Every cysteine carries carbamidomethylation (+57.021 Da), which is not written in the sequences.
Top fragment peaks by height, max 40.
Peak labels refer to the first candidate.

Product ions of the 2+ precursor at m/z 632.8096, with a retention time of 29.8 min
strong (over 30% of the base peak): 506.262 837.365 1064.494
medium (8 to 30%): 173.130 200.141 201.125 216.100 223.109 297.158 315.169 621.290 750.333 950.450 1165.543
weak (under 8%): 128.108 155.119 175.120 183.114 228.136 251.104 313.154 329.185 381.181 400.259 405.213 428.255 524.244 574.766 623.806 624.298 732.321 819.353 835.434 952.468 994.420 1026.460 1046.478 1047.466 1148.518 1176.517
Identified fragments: y3 +RET (405.213) | y4 +T (506.262) | y5 +D (621.290) | y6 +E (750.333) | y7 +S (837.365) | y8 +L (950.450) | y9 +N (1064.494) | y10 +T (1165.543) | b2 +VT (201.125) | b3 +N (315.169) | b4 +L (428.255) | y6-H2O (732.321) | y7-H2O (819.353) | y9-H2O (1046.478) | y9-NH3 (1047.466) | y10-NH3 (1148.518) | y10-NH3^2 (574.766) | b2-H2O (183.114) | b3-H2O (297.158) | a2 (173.130) | a4 (400.259) | parent-H2O^2 (623.806) | parent-NH3^2 (624.298) | int NL-CO (200.141) | int TN (216.100) | int NL (228.136) | int TNL (329.185)
Possible peptides:
  VTNLSEDTRET 0.99
PTMs: none
Calculated monoisotopic mass: 1263.5943 Da
Intensity explained: 90%
Species: Homo sapiens
Precursor neutral mass: 1263.605 Da
Order not fixed by the main ion series: R9-T11

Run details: The analysed material came from Homo sapiens. Spectra were acquired by HCD fragmentation.